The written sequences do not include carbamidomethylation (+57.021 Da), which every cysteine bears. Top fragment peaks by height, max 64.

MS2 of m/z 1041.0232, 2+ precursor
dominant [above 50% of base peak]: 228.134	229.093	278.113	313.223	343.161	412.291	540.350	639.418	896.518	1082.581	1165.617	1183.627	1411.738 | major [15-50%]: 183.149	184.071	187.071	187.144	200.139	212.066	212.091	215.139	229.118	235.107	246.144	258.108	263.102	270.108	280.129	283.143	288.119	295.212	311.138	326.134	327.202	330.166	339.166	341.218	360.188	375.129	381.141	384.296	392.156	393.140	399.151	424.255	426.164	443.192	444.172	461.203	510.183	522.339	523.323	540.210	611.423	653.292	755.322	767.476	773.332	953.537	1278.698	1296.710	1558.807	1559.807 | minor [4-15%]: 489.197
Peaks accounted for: 639.418 b6, 412.291 b4, 1082.581 b10, 540.350 b5, 1411.738 b13, 1165.617 b11-18, 228.134 y2-18, 896.518 b8, 278.113 int. YN, 1183.627 b11, 229.093 int. NN, 313.223 b3, 343.161 y3-17, 767.476 b7, 330.166 int. TID, 263.102 int. DF, 229.118 y2-17, 246.144 y2, 235.107 int. DF-28, 283.143 int. FY-28, 200.139 b2, 295.212 b3-18, 523.323 b5-17, 953.537 b9, 341.218 int. IVQ, 426.164 int. DFY, 611.423 a6, 1296.710 b12, 384.296 a4, 1278.698 b12-18, 311.138 int. FY, 540.210 int. DFYN, 258.108 int. QE, 522.339 b5-18, 653.292 y5-17, 360.188 y3, 327.202 int. VQV, 1559.807 b14 isotope, 187.144 int. TI-28, 392.156 int. YNN, 270.108 int. GET-18, 288.119 int. GET, 215.139 int. TI, 187.071 int. EG, 444.172 int. QEGE, 1558.807 b14
Proposed sequence: KAIVQVQEGETIDFYNNI
How sure: 0.99
Modifications: none | Elemental formula: C93H145N23O31 | Calculated monoisotopic mass: 2080.0477 Da | Mass error: -7.6 ppm | Intensity explained: 80% | Cleavages seen: 15 of 17 | Source protein: Large ribosomal subunit protein uL23 (rplW, A5FMZ8) | Order not fixed by the main ion series: K1-A2, N17-I18

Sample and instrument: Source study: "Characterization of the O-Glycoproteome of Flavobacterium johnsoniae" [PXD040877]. The sample was taken from Flavobacterium johnsoniae UW101. Conditions of this sample: strain: UW101; material: soluble fraction; extract: SDS-PAGE gel bands, trypsin digest. Digestion enzyme: trypsin. Measurements were performed with Orbitrap Fusion Lumos as the instrument.